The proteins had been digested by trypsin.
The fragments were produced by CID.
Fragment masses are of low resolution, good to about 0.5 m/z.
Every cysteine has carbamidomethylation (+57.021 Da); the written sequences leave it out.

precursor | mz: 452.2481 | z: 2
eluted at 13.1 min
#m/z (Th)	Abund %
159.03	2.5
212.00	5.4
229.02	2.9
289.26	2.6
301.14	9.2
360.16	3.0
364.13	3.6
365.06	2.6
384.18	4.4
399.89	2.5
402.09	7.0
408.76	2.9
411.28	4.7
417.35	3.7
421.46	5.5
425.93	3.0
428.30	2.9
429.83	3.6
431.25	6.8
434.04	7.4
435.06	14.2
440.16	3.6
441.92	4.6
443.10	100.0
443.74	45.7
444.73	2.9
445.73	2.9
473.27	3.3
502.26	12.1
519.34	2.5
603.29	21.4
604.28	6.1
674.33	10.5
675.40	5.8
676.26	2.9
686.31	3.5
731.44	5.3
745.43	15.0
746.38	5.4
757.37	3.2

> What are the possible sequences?
GTAATAAAAAK
Conf.: very strong, 99%

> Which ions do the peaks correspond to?
y3 = 289.26, y4 = 360.16, y5 = 431.25, y6 = 502.26, y7 = 603.29, y8 = 674.33, y9 = 745.43, b2 = 159.03, b4 = 301.14, b5 = 402.09, b6 = 473.27, b9 = 686.31, b10 = 757.37, b3-H2O = 212.00, b5-H2O = 384.18, p-H2O++ = 443.10, y7 M+1 = 604.28, y8 M+1 = 675.40, y9 M+1 = 746.38

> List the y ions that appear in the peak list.
y3, y4, y5, y6, y7, y8 and y9.

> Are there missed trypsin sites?
None were missed.